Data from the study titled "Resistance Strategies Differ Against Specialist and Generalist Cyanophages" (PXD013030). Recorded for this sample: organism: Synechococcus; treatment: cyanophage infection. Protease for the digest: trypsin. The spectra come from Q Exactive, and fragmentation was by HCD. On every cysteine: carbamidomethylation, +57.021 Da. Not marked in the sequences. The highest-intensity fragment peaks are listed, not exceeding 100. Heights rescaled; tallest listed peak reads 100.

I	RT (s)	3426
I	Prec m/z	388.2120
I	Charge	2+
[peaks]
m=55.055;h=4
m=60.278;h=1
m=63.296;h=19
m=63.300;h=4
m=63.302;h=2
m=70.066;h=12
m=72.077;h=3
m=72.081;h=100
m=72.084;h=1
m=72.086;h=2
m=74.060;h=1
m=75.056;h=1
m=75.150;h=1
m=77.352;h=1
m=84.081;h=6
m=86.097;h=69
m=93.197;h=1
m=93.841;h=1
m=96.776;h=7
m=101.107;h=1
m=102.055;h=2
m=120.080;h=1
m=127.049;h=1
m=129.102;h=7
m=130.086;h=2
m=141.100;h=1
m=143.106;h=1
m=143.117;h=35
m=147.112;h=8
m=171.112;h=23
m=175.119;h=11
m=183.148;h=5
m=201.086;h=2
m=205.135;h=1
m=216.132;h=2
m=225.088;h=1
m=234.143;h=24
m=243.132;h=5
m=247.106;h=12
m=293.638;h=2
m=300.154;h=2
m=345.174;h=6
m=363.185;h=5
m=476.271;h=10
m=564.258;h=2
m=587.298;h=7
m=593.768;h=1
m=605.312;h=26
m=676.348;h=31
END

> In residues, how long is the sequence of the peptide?
7 residues.

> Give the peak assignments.
imm. V	72.08
imm. L/I	86.10
a_2	143.12
y_6	676.35
y_5	605.31
y_2	234.14
b_2	171.11
y_4	476.27
y_1	147.11
y_1-H2O	129.10
y_5-H2O	587.30
imm. K-NH3	84.08
y_3-H2O	345.17
y_3	363.19
int EL	243.13
y_1-NH3	130.09
int AE	201.09
b_3	300.15
imm. E	102.06
y_2-H2O	216.13
imm. K	101.11

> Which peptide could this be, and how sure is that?
VAELESK, very strong

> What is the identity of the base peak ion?
Peak at m/z 72.081, assigned imm. V: the immonium ion of valine.

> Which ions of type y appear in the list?
y1, y2, y3, y4, y5 and y6.